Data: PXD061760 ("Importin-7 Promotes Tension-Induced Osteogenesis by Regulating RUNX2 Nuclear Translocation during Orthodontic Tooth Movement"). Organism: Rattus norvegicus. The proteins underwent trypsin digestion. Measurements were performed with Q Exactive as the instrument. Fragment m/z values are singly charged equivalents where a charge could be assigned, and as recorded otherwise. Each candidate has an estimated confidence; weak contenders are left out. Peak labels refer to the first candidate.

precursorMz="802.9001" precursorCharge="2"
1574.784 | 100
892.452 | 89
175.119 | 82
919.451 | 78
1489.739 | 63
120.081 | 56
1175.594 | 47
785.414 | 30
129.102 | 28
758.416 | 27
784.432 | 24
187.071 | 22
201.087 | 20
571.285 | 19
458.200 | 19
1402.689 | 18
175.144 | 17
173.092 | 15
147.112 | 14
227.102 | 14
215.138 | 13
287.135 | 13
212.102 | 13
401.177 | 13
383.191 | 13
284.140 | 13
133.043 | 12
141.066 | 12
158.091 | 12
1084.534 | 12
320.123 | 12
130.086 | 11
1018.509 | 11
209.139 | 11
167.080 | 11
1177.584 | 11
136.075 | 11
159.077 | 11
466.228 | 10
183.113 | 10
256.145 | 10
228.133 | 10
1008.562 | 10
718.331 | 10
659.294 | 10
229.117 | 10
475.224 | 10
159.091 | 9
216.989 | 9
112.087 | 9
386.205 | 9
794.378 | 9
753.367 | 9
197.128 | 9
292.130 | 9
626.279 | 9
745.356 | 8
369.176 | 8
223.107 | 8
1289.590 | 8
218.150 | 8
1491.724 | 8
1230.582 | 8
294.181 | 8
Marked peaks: 147.112 y1 +K, 294.181 y2 +F, 466.228 y4 +GD, 919.451 y8, 1018.509 y9 +V, 187.071 b2 +GE, 129.102 y1-H2O, 130.086 y1-NH3, 159.077 a2, 794.378 prec-NH3²⁺, 120.081 imm(F)
Proposed peptide: GELDATVPNLEGDFK [weak, 60%]; alternatively something unlisted [weak, 40%]
Observed mass: 1603.786 Da